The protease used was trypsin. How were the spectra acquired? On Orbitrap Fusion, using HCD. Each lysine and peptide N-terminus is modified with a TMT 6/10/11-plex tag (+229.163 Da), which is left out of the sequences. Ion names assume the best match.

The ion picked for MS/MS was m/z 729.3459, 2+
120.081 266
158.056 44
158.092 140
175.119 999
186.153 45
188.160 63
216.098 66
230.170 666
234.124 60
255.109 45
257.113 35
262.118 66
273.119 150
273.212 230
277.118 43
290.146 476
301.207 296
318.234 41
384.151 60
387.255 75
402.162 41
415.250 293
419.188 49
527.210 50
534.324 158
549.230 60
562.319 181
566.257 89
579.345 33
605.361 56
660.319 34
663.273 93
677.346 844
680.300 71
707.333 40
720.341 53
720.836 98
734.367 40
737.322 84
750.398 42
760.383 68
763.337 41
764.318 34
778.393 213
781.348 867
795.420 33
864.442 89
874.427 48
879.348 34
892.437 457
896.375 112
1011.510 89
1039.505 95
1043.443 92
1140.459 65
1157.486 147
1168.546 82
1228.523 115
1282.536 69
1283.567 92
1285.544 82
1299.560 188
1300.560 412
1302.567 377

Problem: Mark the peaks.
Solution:
immonium F	120.081
y1-NH3	158.092
y1	175.119
internal-TN	216.098
cleaved tag	230.170
internal-NF-CO	234.124
internal-NF	262.118
y2-NH3	273.119
a1	273.212
internal-FE	277.118
y2	290.146
b1	301.207
a2	387.255
y3-NH3	402.162
b2	415.250
y3	419.188
a3	534.324
y4-NH3	549.230
b3	562.319
y4	566.257
b4-NH3	660.319
y5-NH3	663.273
b4	677.346
y5	680.300
precursor-H2O++	720.341
precursor-NH3++	720.836
a5	750.398
b5-H2O	760.383
y6-H2O	763.337
y6-NH3	764.318
b5	778.393
y6	781.348
a6	864.442
b6-H2O	874.427
y7-NH3	879.348
b6	892.437
y7	896.375
a7	1011.510
b7	1039.505
y8	1043.443
y9-NH3	1140.459
y9	1157.486
b8	1168.546
b9	1283.567

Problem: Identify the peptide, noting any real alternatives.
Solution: ANFDTNFEDR
How sure: 0.99

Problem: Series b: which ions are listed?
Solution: b1, b2, b3, b4, b5, b6, b7, b8 and b9.

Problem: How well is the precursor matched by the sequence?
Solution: The expected m/z is 729.3466, making the error -0.9 ppm.